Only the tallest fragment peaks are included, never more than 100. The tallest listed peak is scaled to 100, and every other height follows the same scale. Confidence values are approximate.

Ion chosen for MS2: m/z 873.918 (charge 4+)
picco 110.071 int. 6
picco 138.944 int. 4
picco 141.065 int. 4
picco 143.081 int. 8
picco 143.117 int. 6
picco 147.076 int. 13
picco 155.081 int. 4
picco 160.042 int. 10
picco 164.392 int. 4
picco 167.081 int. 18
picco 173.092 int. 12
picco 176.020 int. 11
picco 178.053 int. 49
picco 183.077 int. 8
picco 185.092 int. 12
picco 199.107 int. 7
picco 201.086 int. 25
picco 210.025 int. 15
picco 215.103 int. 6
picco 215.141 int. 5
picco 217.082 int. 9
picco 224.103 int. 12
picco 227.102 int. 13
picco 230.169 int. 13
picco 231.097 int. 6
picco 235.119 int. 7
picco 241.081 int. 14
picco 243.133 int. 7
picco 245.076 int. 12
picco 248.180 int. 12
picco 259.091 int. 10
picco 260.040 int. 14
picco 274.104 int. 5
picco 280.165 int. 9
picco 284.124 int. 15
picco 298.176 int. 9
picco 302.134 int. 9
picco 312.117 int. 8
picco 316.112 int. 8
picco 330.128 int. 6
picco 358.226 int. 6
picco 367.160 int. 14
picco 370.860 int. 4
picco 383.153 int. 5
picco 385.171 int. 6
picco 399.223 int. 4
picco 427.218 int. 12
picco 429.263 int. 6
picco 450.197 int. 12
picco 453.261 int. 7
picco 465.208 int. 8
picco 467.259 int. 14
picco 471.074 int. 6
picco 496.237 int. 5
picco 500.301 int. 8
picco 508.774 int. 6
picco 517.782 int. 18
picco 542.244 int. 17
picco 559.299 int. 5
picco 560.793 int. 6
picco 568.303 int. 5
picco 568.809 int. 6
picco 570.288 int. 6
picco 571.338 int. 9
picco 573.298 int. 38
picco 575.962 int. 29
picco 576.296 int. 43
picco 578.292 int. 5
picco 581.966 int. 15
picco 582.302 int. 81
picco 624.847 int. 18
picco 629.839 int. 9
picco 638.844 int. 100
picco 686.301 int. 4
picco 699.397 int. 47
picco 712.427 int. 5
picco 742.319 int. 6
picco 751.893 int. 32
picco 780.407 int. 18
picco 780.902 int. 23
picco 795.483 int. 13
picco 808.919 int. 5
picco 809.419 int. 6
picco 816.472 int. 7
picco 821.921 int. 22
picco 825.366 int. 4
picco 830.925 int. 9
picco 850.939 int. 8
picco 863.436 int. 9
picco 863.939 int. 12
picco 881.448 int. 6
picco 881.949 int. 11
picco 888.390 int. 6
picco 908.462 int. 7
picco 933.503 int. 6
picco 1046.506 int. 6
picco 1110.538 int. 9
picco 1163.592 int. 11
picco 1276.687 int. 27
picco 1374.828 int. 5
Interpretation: [TMT6plex]-QAAAQPHTEIPEGTTAEEAGIGDTPSLEDEAAG - 0.90
Calculated monoisotopic mass: 3491.6379 Da | Intensity explained: 53% | From protein: Microtubule-associated protein tau (MAPT, P10636) | Termini: one end was not made by the enzyme | Residues whose order the peaks leave open: P6-H7, P11-E12, A16-T24, P25-A31, A32-G33
Peak identities: b(10)++ = 638.844, b(9)++ = 582.302, b(5)+ = 699.397, b(9)-H2O++ = 573.298, b(12)++ = 751.893, b(10)+ = 1276.687, b(13)++ 13C = 780.902, b(14)-H2O++ = 821.921, b(13)++ = 780.407, b(8)++ = 517.782, internal PSLED = 542.244, internal PEG = 284.124, b(7)++ = 467.259, cleaved tag = 230.169, y(2)+ = 147.076, internal PSLE = 427.218, b(9)+ = 1163.592, b(15)++ 13C = 881.949, internal TAE = 302.134, b(10)-H2O++ = 629.839, internal PSL = 298.176, b(4)+ = 571.338, b(14)++ = 830.925, internal PSL-H2O = 280.165, b(3)+ = 500.301, internal PHTE = 465.208, internal DEA = 316.112, internal AEE-H2O = 312.117, b(16)-NH3++ = 908.462, b(7)+ = 933.503, internal AEE = 330.128, b(8)-H2O++ = 508.774, imm H = 110.071, b(2)+ = 429.263, b(1)+ = 358.226, y(9)+ = 888.390, internal PEGT = 385.171, b(15)++ = 881.448, internal PHTEI = 578.292, internal GDT = 274.104, internal TPSL = 399.223, y(7)-H2O+ = 686.301

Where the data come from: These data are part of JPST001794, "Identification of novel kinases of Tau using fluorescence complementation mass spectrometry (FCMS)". This one is from Homo sapiens. Recombinant Tau incubated with candidate kinase for in vitro phosphorylation, proteolytic digestion, LC-MS/MS phosphopeptide analysis. Experimental condition: treatment: in vitro phosphorylation by ZAP70. The digest was prepared with trypsin.